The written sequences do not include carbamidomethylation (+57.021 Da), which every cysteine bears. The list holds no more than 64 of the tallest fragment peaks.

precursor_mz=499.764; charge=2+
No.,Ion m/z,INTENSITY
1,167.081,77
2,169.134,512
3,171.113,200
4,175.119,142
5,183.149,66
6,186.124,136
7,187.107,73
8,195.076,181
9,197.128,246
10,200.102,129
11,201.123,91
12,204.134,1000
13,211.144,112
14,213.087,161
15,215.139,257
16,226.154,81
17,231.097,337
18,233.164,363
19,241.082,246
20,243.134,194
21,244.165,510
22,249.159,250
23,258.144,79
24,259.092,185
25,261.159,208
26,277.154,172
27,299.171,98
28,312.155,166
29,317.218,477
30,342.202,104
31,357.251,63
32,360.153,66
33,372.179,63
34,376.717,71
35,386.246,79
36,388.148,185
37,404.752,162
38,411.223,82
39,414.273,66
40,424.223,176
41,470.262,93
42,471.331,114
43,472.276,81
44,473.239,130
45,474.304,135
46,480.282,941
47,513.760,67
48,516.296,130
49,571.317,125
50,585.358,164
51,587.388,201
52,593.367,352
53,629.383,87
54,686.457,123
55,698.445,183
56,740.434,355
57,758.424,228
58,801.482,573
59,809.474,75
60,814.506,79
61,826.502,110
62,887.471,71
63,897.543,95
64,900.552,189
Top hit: EEFIYIGK
Est. probability: 99%
PTMs: none
Molecular formula: C48H71N9O14
Calculated mass: 997.5120 Da
Bonds covered: 5 of 7
Source protein: Aldehyde dehydrogenase (aldH2, O66595)
Neutral mass: 997.513 Da
Residues whose order the peaks leave open: G7-K8
What each peak is: 204.134: y2+ | 317.218: y3+ | 480.282: y4+ | 593.367: y5+ | 740.434: y6+ | 259.092: b2+ | 186.124: y2-H2O+ | 187.107: y2-NH3+ | 241.082: b2-H2O+ | 388.148: b3-H2O+ | 231.097: a2+ | 424.223: internal FIY
Probably co-isolated: VAQILDIPK/2 at m/z 498.81, with 171.113: b2+ | 244.165: y2+ | 299.171: b3+ | 357.251: y3+ | 472.276: y4+ | 585.358: y5+ | 698.445: y6+ | 826.502: y7+ | 897.543: y8+

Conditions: The sample was sourced from Aquifex aeolicus. Digested with trypsin. How were the spectra acquired? On Q Exactive, using HCD.